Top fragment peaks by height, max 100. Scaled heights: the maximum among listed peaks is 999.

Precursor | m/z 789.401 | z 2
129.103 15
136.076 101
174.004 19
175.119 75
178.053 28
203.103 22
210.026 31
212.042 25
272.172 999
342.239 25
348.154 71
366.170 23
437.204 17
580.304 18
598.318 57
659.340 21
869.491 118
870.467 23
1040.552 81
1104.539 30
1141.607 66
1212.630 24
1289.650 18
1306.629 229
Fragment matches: 175.119 (y1 +R); 272.172 (y2 +P); 869.491 (y8); 1040.552 (y10 +GN); 1141.607 (y11 +T); 1212.630 (y12 +A); 203.103 (b2 +TT); 366.170 (b3 +Y); 437.204 (b4 +A); 1306.629 (b13); 348.154 (b3-H2O); 598.318 (PLGSKD internal); 136.076 (imm(Y))
Sequences that fit:
* TTYATGNPLGSKDPR | almost certain
Formula: C67H108N20O24 | Theoretical neutral mass: 1576.7845 Da | Explained intensity: 88% | Neutral mass: 1576.787 Da | Residues the ladder does not order: G6-N7, P8-D13

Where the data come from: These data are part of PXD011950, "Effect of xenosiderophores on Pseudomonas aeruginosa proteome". Origin (species): Pseudomonas aeruginosa PAO1. Protein cleavage by trypsin. Instrument for these spectra: Q Exactive.